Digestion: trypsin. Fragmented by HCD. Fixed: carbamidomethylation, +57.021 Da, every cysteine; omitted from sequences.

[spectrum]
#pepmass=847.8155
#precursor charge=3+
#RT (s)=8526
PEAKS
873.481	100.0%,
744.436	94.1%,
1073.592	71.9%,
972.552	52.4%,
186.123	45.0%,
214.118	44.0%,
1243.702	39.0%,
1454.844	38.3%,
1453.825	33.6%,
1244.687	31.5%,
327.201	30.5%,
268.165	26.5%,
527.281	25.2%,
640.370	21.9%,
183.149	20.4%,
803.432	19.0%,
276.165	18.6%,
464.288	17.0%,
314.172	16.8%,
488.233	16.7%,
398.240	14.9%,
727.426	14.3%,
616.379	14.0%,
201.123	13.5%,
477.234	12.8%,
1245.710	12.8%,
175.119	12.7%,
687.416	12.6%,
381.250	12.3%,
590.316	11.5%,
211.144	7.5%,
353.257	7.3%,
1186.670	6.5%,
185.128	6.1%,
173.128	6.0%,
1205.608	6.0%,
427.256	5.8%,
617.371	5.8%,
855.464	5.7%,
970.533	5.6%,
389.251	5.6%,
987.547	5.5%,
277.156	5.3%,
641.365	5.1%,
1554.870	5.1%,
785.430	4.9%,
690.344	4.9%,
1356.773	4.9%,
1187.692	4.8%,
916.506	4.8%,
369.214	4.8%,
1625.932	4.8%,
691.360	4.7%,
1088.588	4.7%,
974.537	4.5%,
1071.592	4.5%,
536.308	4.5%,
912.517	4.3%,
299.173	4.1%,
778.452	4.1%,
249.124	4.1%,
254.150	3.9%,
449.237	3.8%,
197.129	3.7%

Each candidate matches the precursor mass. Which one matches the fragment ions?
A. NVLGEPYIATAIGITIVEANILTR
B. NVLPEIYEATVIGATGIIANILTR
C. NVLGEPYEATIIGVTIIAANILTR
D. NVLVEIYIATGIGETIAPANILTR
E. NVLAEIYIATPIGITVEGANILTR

NVLAEIYIATPIGITVEGANILTR, labeled E.

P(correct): 99%
What each peak is:
175.119 → y_1 +R
276.165 → y_2 +T
389.251 → y_3 +L
616.379 → y_5 +NI
687.416 → y_6 +A
744.436 → y_7 +G
873.481 → y_8 +E
972.552 → y_9 +V
1073.592 → y_10 +T
1186.670 → y_11 +I
1243.702 → y_12 +G
1356.773 → y_13 +I
1453.825 → y_14 +P
727.426 → y_14^2+
1554.870 → y_15 +T
1625.932 → y_16 +A
214.118 → b_2 +NV
327.201 → b_3 +L
398.240 → b_4 +A
527.281 → b_5 +E
640.370 → b_6 +I
803.432 → b_7 +Y
916.506 → b_8 +I
987.547 → b_9 +A
1088.588 → b_10 +T
855.464 → y_8-H2O
785.430 → b_7-H2O
970.533 → b_9-NH3
1071.592 → b_10-NH3
186.123 → a_2
173.128 → TV-CO internal
183.149 → PI-CO internal
185.128 → LA internal
201.123 → TV internal
211.144 → PI internal
268.165 → PIG internal
277.156 → IY internal
299.173 → ANI internal
314.172 → LAE internal
369.214 → TPIG internal
381.250 → PIGI internal
427.256 → LAEI internal
449.237 → YIAT internal
477.234 → AEIY internal